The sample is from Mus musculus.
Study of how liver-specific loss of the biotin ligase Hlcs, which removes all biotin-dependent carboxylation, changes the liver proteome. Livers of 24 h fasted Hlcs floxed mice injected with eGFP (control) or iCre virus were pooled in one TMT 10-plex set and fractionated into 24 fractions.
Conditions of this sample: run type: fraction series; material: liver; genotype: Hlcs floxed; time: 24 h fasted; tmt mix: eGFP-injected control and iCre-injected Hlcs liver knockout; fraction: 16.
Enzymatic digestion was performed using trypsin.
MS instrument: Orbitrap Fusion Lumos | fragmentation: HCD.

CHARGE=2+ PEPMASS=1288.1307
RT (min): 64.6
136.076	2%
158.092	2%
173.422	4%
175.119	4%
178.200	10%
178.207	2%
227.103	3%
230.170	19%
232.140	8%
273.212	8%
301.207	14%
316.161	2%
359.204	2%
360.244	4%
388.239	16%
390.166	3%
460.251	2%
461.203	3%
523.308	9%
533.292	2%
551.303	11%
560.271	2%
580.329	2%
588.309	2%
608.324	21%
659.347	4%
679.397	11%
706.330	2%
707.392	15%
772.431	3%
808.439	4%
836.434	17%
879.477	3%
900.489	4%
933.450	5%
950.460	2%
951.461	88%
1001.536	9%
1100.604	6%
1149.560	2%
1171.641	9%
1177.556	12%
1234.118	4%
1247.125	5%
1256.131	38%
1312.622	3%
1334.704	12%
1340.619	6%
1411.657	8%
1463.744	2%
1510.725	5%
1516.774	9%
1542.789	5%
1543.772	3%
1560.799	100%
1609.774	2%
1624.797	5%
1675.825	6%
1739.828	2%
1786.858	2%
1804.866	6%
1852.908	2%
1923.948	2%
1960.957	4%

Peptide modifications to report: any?
Yes. To report: a TMT 6/10/11-plex tag on the N-terminus and oxidation on M20.

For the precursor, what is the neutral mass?
It comes to 2574.247 Da, via (m/z − 1.00728) × 2.

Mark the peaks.
136.076: Imm-Y, 158.092: y(1)-NH3, 175.119: y(1), 227.103: int. PE, 230.170: tag ion, 273.212: a(1), 301.207: b(1), 359.204: y(3)-CH4SO, 360.244: a(2), 388.239: b(2), 390.166: int. PEY, 460.251: y(4)-CH4SO, 461.203: int. PEYA, 523.308: a(3), 533.292: b(3)-H2O, 551.303: b(3), 560.271: int. PEYAV, 580.329: a(4), 588.309: y(5)-CH4SO, 608.324: b(4), 659.347: y(6)-CH4SO, 679.397: a(5), 707.392: b(5), 772.431: y(7)-CH4SO, 808.439: a(6), 836.434: b(6), 900.489: y(8)-CH4SO, 933.450: b(7)-H2O, 951.461: b(7), 1001.536: y(9)-CH4SO, 1100.604: y(10)-CH4SO, 1149.560: a(9), 1171.641: y(11)-CH4SO, 1177.556: b(9), 1256.131: parent-CH4SO(2+), 1312.622: a(10), 1334.704: y(12)-CH4SO, 1340.619: b(10), 1411.657: b(11), 1463.744: y(13)-CH4SO, 1510.725: b(12), 1560.799: y(14)-CH4SO, 1624.797: y(14), 1675.825: y(15)-CH4SO, 1739.828: b(14), 1804.866: y(16)-CH4SO, 1852.908: b(15), 1923.948: b(16), 1960.957: y(18)-CH4SO

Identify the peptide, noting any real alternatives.
1. [TMT6plex]-ASYGVEDPEYAVTQLAQTTM[Oxidation]R (very strong)

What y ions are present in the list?
y1 and y14.

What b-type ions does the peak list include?
b1, b2, b3, b4, b5, b6, b7, b9, b10, b11, b12, b14, b15 and b16.